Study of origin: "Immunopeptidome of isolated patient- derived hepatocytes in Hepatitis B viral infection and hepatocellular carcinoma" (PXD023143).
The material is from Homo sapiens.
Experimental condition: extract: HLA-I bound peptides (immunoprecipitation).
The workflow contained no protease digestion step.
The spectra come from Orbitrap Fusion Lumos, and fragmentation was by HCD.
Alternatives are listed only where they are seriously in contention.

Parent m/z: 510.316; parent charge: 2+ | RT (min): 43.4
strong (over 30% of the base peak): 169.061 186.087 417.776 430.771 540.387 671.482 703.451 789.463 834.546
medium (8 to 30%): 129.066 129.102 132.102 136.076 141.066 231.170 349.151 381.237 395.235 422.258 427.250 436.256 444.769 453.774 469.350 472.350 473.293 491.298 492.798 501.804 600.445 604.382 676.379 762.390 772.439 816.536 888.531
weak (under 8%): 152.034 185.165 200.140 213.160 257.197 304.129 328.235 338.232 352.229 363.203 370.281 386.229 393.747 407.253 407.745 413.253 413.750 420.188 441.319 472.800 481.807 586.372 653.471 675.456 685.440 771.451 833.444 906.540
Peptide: GQYAKKLVL
Probability correct: 99%
PTMs: none | Formula: C48H82N12O12 | Calculated monoisotopic mass: 1018.6175 Da | Matched intensity: 60% | Backbone bonds with an ion: 8 of 8 | Source protein: 7-alpha-hydroxycholest-4-en-3-one 12-alpha-hydroxylase (CYP8B1, Q9UNU6) | Species: Homo sapiens | Precursor neutral mass: 1018.617 Da
Marked peaks: {"132.102": "y1", "136.076": "immonium Y", "169.061": "b2-NH3", "186.087": "b2", "200.140": "int. AK", "213.160": "y2-H2O", "231.170": "y2", "257.197": "int. KK", "328.235": "int. AKK", "349.151": "b3", "363.203": "int. YAK", "370.281": "int. KKL", "386.229": "b7-H2O(2+)", "395.235": "b7(2+)", "417.776": "y7(2+)", "420.188": "b4", "436.256": "b8-NH3(2+)", "441.319": "int. AKKL", "444.769": "b8(2+)", "469.350": "int. KKLV", "472.350": "y4", "473.293": "y8-NH3(2+)", "481.807": "y8(2+)", "491.298": "int. YAKK", "501.804": "p-NH3(2+)", "600.445": "y5", "671.482": "y6", "676.379": "b6", "771.451": "b7-H2O", "772.439": "b7-NH3", "789.463": "b7", "834.546": "y7", "888.531": "b8"}